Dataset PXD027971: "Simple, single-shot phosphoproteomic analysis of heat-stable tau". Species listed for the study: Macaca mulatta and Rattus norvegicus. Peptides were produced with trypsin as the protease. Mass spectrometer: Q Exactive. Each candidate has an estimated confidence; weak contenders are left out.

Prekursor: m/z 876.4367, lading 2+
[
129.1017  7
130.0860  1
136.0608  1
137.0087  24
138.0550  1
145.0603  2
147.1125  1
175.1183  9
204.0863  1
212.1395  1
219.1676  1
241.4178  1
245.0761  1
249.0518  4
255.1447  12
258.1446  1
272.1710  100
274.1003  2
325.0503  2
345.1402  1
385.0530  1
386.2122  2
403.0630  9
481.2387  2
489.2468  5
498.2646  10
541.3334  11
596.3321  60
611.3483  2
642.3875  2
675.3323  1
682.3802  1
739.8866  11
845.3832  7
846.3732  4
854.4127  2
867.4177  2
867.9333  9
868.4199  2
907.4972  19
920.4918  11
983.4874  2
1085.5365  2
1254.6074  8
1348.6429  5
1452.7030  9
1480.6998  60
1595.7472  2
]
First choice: SGEATDGARPQALPEPR
Confidence: 99%
Other candidates: nothing close
PTMs: none | Molecular formula: C72H118N24O27 | Monoisotopic mass: 1750.8598 Da | Error: -0.6 ppm | Explained intensity: 70% | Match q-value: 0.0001 | Stretches of unproven order: S1-G2, T5-D6, G7-R9, P10-Q11, P14-E15
Assignments:
[
129.1017  7 <?>
130.0860  1 <?>
136.0608  1 <?>
137.0087  24 <?>
138.0550  1 <?>
145.0603  2 <b2>
147.1125  1 <?>
175.1183  9 <y1>
204.0863  1 <?>
212.1395  1 <?>
219.1676  1 <?>
241.4178  1 <?>
245.0761  1 <?>
249.0518  4 <?>
255.1447  12 <y2-NH3>
258.1446  1 <?>
272.1710  100 <y2>
274.1003  2 <b3>
325.0503  2 <?>
345.1402  1 <b4>
385.0530  1 <?>
386.2122  2 <?>
403.0630  9 <?>
481.2387  2 <y4-NH3>
489.2468  5 <?>
498.2646  10 <y4>
541.3334  11 <?>
596.3321  60 <y11++>
611.3483  2 <y5>
642.3875  2 <?>
675.3323  1 <?>
682.3802  1 <y6>
739.8866  11 <y14++>
845.3832  7 <?>
846.3732  4 <?>
854.4127  2 <?>
867.4177  2 <?>
867.9333  9 <?>
868.4199  2 <?>
907.4972  19 <y8>
920.4918  11 <?>
983.4874  2 <?>
1085.5365  2 <?>
1254.6074  8 <b13>
1348.6429  5 <?>
1452.7030  9 <a15>
1480.6998  60 <b15>
1595.7472  2 <?>
]